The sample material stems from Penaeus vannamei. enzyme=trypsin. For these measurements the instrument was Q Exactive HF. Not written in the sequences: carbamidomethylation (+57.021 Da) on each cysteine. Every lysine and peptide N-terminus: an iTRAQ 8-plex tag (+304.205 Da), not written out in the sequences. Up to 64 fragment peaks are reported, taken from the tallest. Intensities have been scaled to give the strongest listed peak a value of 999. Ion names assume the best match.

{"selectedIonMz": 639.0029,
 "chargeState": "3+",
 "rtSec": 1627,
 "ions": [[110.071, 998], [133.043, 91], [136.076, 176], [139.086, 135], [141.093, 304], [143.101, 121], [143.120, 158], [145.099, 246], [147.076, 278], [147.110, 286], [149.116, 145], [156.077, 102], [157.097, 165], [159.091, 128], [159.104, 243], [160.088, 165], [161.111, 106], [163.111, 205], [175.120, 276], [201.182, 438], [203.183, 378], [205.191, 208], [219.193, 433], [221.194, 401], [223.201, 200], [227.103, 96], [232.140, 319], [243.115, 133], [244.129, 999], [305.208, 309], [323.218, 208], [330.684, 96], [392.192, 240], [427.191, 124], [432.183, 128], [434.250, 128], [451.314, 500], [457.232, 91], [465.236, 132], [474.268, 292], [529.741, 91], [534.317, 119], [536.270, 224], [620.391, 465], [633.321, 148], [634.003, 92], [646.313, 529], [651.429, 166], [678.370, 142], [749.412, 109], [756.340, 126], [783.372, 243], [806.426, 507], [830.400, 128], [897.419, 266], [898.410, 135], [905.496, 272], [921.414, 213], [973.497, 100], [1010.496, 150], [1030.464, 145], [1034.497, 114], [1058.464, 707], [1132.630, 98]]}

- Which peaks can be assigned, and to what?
  y1 +R: 175.120
y2 +G: 232.140
y4 +LE: 474.268
y6 +GD: 646.313
y7 +H: 783.372
y7²⁺: 392.192
y8 +N: 897.419
y9 +L: 1010.496
b2 +TQ: 534.317
b4 +SG: 678.370
b5 +A: 749.412
b6 +G: 806.426
b7 +V: 905.496
b9 +LN: 1132.630
y4-NH3: 457.232
precursor-NH3³⁺: 633.321
imm. H: 110.071

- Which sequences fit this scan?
    TQSGAGVLNHGDLEGR: 99%

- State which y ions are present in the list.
  y1, y2, y4, y6, y7, y8 and y9.

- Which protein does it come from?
  GPI-anchor transamidase component GPAA1 (C7M84_016030, A0A423SP78), residues 196 to 211.

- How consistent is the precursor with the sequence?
  Theoretical m/z 639.0027; mass error +0.3 ppm.